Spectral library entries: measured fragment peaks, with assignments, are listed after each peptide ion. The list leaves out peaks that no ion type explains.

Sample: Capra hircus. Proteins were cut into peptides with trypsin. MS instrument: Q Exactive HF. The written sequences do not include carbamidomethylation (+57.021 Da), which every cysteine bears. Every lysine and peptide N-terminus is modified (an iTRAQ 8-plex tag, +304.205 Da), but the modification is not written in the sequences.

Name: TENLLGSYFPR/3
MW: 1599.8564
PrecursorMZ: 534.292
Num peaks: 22
102.056 8 imm E
112.087 8 imm R-NH3
136.076 38 imm Y
158.094 8 y1-NH3
175.119 15 y1
255.145 43 y2-NH3
272.171 15 y2
290.115 19 int GSY-H2O
308.125 7 int GSY
402.211 7 y3-NH3
406.258 16 b1
419.241 11 y3
582.305 11 y4
621.353 12 a3
631.332 9 b3-H2O
649.342 100 b3
669.338 8 y5
708.344 8 y6-H2O
726.357 86 y6
734.431 11 a4
762.438 17 b4
839.441 23 y7
ID confidence: 99%

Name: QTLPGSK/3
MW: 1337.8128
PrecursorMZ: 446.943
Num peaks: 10
101.071 44 imm Q
305.209 43 tag ion
346.712 15 y4++
433.266 100 b1
451.314 41 y1
516.304 58 b2-H2O
534.319 51 b2
538.346 16 y2
595.367 57 y3
692.418 40 y4
ID confidence: 99%

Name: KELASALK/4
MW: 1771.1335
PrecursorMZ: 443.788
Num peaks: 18
102.055 7 imm E
131.081 4 int AS-CO
141.066 3 int AS-H2O
159.077 3 int AS
282.703 5 y2++
305.209 12 tag ion
369.257 37 b1++
433.778 100 b2++
451.315 65 y1
490.320 39 b3++
525.838 22 b4++
560.350 29 b5-H2O++
564.398 11 y2
569.354 13 b5++
595.869 2 b6-H2O++
604.874 2 b6++
635.436 3 y3
722.461 2 y4
ID confidence: 99%